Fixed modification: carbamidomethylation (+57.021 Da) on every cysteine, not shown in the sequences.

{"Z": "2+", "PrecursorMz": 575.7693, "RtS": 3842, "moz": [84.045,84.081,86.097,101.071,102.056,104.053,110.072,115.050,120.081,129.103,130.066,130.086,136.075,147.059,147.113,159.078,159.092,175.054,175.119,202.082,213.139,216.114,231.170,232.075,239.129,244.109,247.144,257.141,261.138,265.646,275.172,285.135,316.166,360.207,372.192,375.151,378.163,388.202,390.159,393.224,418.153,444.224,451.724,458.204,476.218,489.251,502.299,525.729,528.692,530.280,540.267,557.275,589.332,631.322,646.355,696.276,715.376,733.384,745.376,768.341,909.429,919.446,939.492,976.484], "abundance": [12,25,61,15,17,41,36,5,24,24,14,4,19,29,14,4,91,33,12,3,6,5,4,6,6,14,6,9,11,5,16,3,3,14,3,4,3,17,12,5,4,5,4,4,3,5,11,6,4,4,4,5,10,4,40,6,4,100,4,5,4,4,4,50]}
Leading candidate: [Carbamyl]-MGWSGSGGLGAK [99%]
Elemental formula: C48H75N15O16S; Precursor error: +0.3 ppm; Intensity explained: 65%; From protein: Calcium homeostasis endoplasmic reticulum protein (CHERP, Q8IWX8); Protein positions: 852-863; Protein's organism: Homo sapiens; Stretches of unproven order: G7-L9, G10-A11
Assignments: y9 733.384, immonium W 159.092, immonium L/I 86.097, y11 976.484, immonium M 104.053, y8 646.355, b1 175.054, a1 147.059, immonium K-NH3 84.081, y1-H2O 129.103, y3 275.172, int(GW) 244.109, y1 147.113, a3 390.159, y6 502.299, y7 589.332, b2 232.075, int(GW-CO) 216.114, int(GG) 115.050, y10-NH3²⁺ 451.724, y9-H2O 715.376, y1-NH3 130.086, b3 418.153, int(GSG) 202.082

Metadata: Species: Homo sapiens. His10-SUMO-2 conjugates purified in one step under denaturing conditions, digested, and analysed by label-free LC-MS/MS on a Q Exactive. Sample conditions: strain: U2OS; extract: His10-SUMO-2 conjugate purification (denaturing). Protein digestion was performed with trypsin. Method used for fragmentation: HCD.